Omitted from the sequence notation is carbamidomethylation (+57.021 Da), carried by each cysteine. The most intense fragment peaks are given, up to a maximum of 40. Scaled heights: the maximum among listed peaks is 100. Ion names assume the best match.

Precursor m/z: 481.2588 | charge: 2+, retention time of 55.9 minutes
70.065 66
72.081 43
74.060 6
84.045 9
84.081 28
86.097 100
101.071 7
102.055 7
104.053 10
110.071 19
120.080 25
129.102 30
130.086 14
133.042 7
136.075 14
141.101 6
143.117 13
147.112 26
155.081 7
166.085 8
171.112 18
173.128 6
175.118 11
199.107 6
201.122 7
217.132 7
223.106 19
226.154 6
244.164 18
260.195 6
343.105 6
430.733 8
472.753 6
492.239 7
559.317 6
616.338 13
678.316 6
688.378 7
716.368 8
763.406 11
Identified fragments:
175.118	y1
559.317	y5
616.338	y6
763.406	y7
430.733	y8^2
199.107	b2
74.060	a1
171.112	a2
155.081	int(GP)
173.128	int(LS-28)
201.122	int(LS)
70.065	imm. P
86.097	imm. L/I
120.080	imm. F
ID: TPFGPLSSR
Estimated confidence: 99%
Competing matches: none close
Elemental formula: C43H68N12O13; Calculated monoisotopic mass: 960.5029 Da; Error: +0.2 ppm; Matched intensity: 46%; Source protein: Forkhead box K1 (FOXK1, A0A671U350); Location: 393-401; Protein's organism: Sparus aurata; Observed mass: 960.503 Da

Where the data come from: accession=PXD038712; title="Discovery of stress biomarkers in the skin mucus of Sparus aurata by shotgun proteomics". Species: Sparus aurata. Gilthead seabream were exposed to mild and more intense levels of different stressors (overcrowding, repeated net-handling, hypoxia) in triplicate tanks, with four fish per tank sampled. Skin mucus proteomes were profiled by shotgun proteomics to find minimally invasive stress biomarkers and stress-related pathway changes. Skin mucus diluted, solubilised with DTT/EDTA buffer, cleaned up with a 2D clean-up kit, SP3 preparation, trypsin/LysC digestion; nanoLC C18 (50 cm) on Q Exactive, positive DDA top-10 HCD. Sample conditions: material: skin mucus; treatment: hypoxia. The sample was digested using trypsin. Source instrument: Q Exactive.